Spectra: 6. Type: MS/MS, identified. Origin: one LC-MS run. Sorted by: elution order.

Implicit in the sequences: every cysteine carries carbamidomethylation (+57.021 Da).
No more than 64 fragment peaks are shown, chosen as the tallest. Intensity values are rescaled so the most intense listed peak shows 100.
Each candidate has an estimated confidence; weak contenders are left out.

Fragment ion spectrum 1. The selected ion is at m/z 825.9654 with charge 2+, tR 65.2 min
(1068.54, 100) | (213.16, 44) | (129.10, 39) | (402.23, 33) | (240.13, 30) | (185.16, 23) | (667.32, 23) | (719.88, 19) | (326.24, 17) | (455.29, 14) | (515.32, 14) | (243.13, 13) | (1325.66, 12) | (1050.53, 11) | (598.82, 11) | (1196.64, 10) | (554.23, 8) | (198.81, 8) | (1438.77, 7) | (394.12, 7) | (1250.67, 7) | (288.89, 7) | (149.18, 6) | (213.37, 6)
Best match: LVIEKPFGHDLPSAK, probability 90%
Precursor error: +1.3 ppm
Annotated peaks:
y1-H2O	129.10
a2	185.16
b2	213.16
int(IE)	243.13
b3	326.24
y4	402.23
b4	455.29
y5	515.32
int(PFGHD)	554.23
y11++	598.82
int(PFGHDL)	667.32
y13++	719.88
y10-H2O	1050.53
y10	1068.54
y11	1196.64
y12	1325.66
y13	1438.77

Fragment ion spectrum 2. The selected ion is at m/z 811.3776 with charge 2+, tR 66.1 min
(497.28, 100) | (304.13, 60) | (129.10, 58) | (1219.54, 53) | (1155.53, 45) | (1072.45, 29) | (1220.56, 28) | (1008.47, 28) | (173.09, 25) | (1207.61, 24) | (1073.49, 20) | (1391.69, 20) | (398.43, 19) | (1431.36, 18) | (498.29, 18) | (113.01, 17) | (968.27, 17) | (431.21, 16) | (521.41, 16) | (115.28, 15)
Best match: TAMVFGQM[+15.9949]NEPPGAR, probability 90%
Precursor error: +1.1 ppm
Annotated peaks:
b2	173.09
b3	304.13
y5	497.28
y11	1219.54

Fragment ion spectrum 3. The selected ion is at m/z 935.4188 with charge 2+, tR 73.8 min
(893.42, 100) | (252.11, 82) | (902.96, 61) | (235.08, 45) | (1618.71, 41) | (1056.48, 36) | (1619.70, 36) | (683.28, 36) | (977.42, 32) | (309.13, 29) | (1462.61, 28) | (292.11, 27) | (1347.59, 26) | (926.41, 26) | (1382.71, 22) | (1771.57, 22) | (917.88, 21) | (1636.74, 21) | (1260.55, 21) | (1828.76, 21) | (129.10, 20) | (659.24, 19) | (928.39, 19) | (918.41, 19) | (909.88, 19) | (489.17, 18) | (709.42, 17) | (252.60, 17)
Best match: NHGVDSGFYPLGSCTMK, probability 90%
Precursor error: +2.4 ppm
Annotated peaks:
y1-H2O	129.10
b2-NH3	235.08
b2	252.11
b3-NH3	292.11
b3	309.13
y6	683.28
y8	893.42
precursor-H2O++	926.41
b9	977.42
y9	1056.48
y11	1260.55
y12	1347.59
y13	1462.61
y15	1618.71

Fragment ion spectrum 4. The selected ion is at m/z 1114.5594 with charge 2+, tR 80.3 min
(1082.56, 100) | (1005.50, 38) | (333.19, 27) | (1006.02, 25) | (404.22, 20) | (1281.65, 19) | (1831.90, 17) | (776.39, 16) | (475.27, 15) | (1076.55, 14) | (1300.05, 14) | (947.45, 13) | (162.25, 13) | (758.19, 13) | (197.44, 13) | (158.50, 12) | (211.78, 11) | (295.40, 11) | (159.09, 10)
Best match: AM[+15.9949]PNLSVIRPADGNETAAAWK, probability 90%
Precursor error: -0.6 ppm
Annotated peaks:
imm(W)	159.09
y2	333.19
y3	404.22
y4	475.27
y7	776.39
y9	947.45
precursor-CH4SO++	1082.56
b12	1281.65

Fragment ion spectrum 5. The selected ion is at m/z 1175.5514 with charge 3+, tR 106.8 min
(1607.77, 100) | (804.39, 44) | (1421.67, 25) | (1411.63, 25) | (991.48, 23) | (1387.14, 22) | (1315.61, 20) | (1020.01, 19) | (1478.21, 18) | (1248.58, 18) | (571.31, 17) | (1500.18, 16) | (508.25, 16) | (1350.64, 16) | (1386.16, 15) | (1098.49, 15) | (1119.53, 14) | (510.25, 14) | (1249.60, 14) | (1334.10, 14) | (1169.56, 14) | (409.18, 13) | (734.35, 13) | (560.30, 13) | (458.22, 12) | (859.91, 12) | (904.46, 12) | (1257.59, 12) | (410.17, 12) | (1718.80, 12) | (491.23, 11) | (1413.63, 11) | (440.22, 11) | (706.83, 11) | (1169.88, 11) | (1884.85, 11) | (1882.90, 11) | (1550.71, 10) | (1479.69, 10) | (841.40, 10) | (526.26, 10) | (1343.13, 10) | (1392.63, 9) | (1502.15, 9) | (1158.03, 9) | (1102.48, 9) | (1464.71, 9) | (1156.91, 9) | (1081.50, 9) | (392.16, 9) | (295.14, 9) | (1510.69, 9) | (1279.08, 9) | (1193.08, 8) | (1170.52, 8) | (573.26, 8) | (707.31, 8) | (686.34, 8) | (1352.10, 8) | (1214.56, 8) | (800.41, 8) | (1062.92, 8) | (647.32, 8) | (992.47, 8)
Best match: NPNTVSEVQELSESQFQPVYEQSGLSHAYEK, probability 90%
Precursor error: -1.6 ppm
Annotated peaks:
b4-H2O	409.18
b4-NH3	410.17
int(QELS)	458.22
int(SQFQ)	491.23
b5-H2O	508.25
y4	510.25
b5	526.26
y5	647.32
y6	734.35
y14++	804.39
b8	841.40
y15-NH3++	859.91
y8	904.46
y9	991.48
b10-NH3	1081.50
b10	1098.49
y10	1119.53
precursor-H2O+++	1169.56
precursor-NH3+++	1169.88
y11	1248.58
y23-NH3++	1334.10
y12	1411.63
y26++	1500.18
y13	1510.69
y14	1607.77
y15-NH3	1718.80
y16	1882.90

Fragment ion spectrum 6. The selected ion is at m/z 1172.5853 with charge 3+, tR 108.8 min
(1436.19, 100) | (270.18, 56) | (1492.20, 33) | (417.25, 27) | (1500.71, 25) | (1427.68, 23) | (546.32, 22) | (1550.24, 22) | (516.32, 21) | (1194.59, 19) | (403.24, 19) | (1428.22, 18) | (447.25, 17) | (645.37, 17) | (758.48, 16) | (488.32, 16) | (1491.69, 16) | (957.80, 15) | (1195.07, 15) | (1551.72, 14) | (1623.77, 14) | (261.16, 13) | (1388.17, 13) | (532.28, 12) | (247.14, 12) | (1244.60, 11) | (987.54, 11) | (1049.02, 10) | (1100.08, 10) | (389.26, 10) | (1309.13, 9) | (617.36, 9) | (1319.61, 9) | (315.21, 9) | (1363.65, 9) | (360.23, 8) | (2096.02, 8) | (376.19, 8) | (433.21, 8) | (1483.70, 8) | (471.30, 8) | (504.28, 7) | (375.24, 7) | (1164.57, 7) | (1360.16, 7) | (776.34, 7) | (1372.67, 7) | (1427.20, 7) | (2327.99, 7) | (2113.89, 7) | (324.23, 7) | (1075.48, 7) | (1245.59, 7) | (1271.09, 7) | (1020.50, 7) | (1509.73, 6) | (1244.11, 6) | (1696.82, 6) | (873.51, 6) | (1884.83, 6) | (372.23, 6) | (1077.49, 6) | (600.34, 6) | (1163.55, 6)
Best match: GVIFVEPGTEVYEGMIVGEHNRDNDLVVNVSK, probability 90%
Precursor error: -1.8 ppm
Annotated peaks:
int(FV)	247.14
int(IF)	261.16
b3	270.18
y3-H2O	315.21
int(VIF)	360.23
int(FVE)	376.19
b4	417.25
y4	447.25
a5	488.32
b5	516.32
y5	546.32
a6	617.36
b6	645.37
y7	758.48
y8	873.51
y9	987.54
y21++	1194.59
y22++	1244.11
y22++ iso1	1244.60
b26-H2O++	1427.20
b26-NH3++	1427.68
b26++	1436.19
y27-NH3++	1492.20
y27++	1500.71
y28++	1550.24
y29++	1623.77
y19	2096.02

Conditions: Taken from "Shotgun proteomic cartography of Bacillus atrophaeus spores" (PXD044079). The biological material was derived from Bacillus atrophaeus ATCC 9372. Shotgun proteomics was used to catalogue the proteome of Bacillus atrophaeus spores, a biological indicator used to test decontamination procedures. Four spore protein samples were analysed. Digestion was done with trypsin. Data were collected on Q Exactive HF.